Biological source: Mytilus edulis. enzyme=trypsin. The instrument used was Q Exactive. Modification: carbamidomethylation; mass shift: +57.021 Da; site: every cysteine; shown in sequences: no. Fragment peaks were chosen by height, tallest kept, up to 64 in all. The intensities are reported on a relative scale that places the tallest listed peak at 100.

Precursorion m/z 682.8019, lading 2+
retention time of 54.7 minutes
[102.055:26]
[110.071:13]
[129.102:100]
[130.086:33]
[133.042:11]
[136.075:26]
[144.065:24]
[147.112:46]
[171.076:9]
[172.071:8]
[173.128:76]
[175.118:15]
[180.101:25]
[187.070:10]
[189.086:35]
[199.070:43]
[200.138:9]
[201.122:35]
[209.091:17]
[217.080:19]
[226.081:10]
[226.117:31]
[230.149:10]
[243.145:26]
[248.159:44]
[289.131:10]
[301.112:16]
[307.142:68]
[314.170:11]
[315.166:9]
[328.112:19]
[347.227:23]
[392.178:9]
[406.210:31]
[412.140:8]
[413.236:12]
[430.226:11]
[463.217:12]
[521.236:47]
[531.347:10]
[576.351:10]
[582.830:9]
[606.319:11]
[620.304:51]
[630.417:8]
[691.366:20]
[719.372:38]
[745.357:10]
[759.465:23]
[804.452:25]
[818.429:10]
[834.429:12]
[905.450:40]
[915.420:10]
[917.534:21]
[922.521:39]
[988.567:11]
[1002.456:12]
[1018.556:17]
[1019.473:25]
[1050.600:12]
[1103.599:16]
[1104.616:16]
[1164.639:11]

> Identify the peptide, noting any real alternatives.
{"DTENGEVVDVCK": "secure"}

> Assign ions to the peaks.
- 102.055: immonium E
- 129.102: y1-H2O
- 130.086: y1-NH3
- 133.042: immonium C(cam)
- 147.112: y1
- 189.086: a2
- 199.070: b2-H2O
- 217.080: b2
- 289.131: y2-H2O
- 301.112: internal ENG
- 307.142: y2
- 314.170: internal VVD
- 328.112: b3-H2O
- 406.210: y3
- 413.236: internal VVDV
- 521.236: y4
- 620.304: y5
- 719.372: y6
- 1002.456: y9-NH3
- 1019.473: y9
Probable second peptide in the scan: SINKYEVAIVTK/2 at m/z 682.89, with b2 201.122, y2 248.159, b3 315.166, y3 347.227, y5 531.347, b5 606.319, y6 630.417, b7 834.429, y8 922.521, b9 1018.556